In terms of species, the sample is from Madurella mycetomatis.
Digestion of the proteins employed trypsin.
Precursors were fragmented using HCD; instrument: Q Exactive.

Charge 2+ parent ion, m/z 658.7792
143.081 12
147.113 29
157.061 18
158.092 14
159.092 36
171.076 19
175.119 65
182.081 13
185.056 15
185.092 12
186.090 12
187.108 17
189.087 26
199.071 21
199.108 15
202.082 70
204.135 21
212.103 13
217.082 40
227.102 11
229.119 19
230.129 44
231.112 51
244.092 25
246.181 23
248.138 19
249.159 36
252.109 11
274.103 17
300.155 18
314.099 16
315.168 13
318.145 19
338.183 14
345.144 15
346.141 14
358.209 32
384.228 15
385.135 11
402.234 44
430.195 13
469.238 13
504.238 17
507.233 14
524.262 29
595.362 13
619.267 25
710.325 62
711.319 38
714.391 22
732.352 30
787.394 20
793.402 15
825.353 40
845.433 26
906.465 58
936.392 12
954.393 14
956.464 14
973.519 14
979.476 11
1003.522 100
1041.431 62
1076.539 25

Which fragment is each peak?
158.092 (y1-17); 159.092 (imm W); 175.119 (y1); 248.138 (a2); 338.183 (y2); 346.141 (b3-17); 507.233 (y3-17); 524.262 (y3); 710.325 (y5); 825.353 (y6); 936.392 (y7-18); 954.393 (y7); 1041.431 (y8)

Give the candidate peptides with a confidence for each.
QFSEDGEWYR (99%)

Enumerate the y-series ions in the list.
y1, y2, y3, y5, y6, y7 and y8.